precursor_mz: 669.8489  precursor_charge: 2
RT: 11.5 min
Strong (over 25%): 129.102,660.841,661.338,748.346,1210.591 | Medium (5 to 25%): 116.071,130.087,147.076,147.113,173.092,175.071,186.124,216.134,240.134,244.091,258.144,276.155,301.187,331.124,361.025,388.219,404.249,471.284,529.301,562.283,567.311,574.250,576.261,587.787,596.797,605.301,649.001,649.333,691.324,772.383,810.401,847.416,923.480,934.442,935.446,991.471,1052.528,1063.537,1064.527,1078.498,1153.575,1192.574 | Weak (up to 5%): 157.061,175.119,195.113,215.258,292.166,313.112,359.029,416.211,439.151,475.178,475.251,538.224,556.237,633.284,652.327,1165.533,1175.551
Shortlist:
1. KGTEINEYKEK (firm)
PTMs: none
Monoisotopic mass: 1337.6827 Da
Intensity explained: 57%
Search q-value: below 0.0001
Protein match: Prefoldin subunit 2 (100113907, A0A7M7GB15)
Protein positions: 107-117
Precursor neutral mass: 1337.683 Da
Order not shown by the fragments: N6-E7
Identified fragments:
129.10  y(1)-H2O
130.09  y(1)-NH3
147.11  y(1)
186.12  b(2)
244.09  int NE
258.14  y(2)-H2O
276.16  y(2)
292.17  int YK
388.22  a(4)
404.25  y(3)
416.21  b(4)
529.30  b(5)
567.31  y(4)
587.79  b(10)-H2O^2+
596.80  b(10)^2+
660.84  prec-H2O^2+
661.34  prec-NH3^2+
772.38  b(7)
810.40  y(6)
923.48  y(7)
935.45  b(8)
1052.53  y(8)
1063.54  b(9)
1153.58  y(9)
1175.55  b(10)-NH3
1192.57  b(10)
1210.59  y(10)

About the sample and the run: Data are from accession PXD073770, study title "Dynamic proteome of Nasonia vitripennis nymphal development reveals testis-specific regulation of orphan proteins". This one is from Nasonia vitripennis. Digestion: trypsin. Acquisition instrument: Q Exactive HF.